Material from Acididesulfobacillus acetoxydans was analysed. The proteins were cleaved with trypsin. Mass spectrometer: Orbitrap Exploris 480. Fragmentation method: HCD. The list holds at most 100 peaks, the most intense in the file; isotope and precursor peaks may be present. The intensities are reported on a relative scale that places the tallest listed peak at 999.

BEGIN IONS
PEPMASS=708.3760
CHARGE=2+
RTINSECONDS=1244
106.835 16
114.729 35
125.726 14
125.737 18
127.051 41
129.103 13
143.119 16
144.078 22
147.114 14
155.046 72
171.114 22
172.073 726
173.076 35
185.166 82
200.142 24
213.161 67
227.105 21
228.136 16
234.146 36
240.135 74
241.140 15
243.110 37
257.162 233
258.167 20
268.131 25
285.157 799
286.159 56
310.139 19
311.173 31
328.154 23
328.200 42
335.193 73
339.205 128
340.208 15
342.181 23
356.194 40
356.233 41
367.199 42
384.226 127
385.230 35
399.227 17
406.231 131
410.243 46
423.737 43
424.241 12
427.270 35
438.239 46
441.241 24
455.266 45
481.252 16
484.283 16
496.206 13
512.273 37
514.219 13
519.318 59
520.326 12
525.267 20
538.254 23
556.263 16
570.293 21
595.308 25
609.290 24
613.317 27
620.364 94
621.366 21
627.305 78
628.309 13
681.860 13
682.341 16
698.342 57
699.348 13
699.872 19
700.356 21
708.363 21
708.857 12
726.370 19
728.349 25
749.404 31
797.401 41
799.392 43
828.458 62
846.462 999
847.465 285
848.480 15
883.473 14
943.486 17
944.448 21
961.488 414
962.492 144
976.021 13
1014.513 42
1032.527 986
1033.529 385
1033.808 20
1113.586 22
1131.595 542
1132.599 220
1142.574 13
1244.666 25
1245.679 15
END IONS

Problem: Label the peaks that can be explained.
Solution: 129.103 y1-H2O | 143.119 internal VA-CO | 144.078 a2 | 147.114 y1 | 155.046 b2-NH3 | 171.114 internal VA | 172.073 b2 | 173.076 b2 iso1 | 185.166 internal IV-CO | 200.142 internal NI-CO | 213.161 internal IV | 227.105 internal PE | 228.136 internal NI | 234.146 y2 | 257.162 a3 | 258.167 a3 iso1 | 268.131 b3-NH3 | 285.157 b3 | 286.159 b3 iso1 | 328.154 internal PET | 335.193 y3 | 356.233 a4 | 367.199 b4-NH3 | 384.226 b4 | 385.230 b4 iso1 | 399.227 internal IVAD | 406.231 y4 | 423.737 y8 2+ | 424.241 y8 2+ iso1 | 427.270 a5 | 438.239 b5-NH3 | 455.266 b5 | 481.252 y9 2+ | 512.273 internal PETLA | 519.318 y5 | 520.326 y5 iso1 | 570.293 b6 | 620.364 y6 | 621.366 y6 iso1 | 749.404 y7 | 828.458 y8-H2O | 846.462 y8 | 847.465 y8 iso1 | 943.486 y9-H2O | 961.488 y9 | 962.492 y9 iso1 | 1014.513 y10-H2O | 1032.527 y10 | 1033.529 y10 iso1 | 1113.586 y11-H2O | 1131.595 y11 | 1132.599 y11 iso1

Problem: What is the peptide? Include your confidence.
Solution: GNIVADPETLATSK - almost certain, 99%

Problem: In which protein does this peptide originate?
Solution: Ferredoxin-NADP+ reductase (DEACI_2509, A0A8S0VXP4), residues 413 to 426.

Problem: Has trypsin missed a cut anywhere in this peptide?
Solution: None.

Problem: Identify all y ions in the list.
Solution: y1, y2, y3, y4, y5, y6, y7, y8, y9, y10 and y11.